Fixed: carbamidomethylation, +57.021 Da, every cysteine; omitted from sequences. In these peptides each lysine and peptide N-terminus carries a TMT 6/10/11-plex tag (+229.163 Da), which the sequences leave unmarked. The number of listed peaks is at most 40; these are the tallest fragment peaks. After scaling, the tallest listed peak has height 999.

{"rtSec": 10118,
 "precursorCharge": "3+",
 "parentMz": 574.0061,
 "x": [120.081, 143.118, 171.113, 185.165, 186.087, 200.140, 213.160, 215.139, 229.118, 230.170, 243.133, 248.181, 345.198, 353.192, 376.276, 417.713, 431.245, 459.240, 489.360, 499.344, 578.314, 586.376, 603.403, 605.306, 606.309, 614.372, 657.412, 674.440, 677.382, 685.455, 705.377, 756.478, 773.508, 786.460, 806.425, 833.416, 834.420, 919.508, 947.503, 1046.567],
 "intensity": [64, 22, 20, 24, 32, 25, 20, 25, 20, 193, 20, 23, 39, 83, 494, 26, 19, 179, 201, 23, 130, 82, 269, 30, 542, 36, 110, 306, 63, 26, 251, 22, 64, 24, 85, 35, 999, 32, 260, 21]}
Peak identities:
120.081 → immonium F
143.118 → internal VA-CO
171.113 → internal VA
185.165 → internal LV-CO
186.087 → internal AN
213.160 → internal LV
215.139 → internal EL-CO
229.118 → internal VE
230.170 → intact tag
243.133 → internal EL
345.198 → b1
376.276 → y1
431.245 → a2
459.240 → b2
489.360 → y2
578.314 → a3
586.376 → y3-NH3
603.403 → y3
606.309 → b3
657.412 → y4-NH3
674.440 → y4
677.382 → a4
705.377 → b4
756.478 → y5-NH3
773.508 → y5
806.425 → a5
834.420 → b5
919.508 → a6
947.503 → b6
1046.567 → b7
Assignment: DNFVELVANLK (confidence 0.99)
Formula: C73[13C]8H132N16[15N]2O22; Monoisotopic mass: 1718.9973 Da; Error: -0.5 ppm; Explained intensity: 93%; Backbone bonds with an ion: 10 of 10; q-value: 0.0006; Protein match: Programmed cell death 6-interacting protein (PDCD6IP, Q8WUM4); Location: 661-671; Organism: Homo sapiens; Cleavage: one end was not made by the enzyme

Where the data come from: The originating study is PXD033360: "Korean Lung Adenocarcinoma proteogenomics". Species sampled: Homo sapiens. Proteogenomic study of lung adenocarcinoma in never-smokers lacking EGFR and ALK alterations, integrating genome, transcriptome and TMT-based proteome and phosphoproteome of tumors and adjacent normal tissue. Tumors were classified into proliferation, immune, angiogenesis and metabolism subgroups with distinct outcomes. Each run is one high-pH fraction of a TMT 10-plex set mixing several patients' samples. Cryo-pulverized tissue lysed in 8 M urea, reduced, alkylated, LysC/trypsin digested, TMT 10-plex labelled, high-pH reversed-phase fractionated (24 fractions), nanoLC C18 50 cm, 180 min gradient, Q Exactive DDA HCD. Sample details: material: lung tissue; clinical group: never-smoker lung adenocarcinoma without EGFR or ALK alteration; extract: tryptic peptides, high-pH reversed-phase fraction, global proteome; fraction: 10. Peptides were produced with trypsin as the protease. The spectra come from Q Exactive, and fragmentation was by HCD.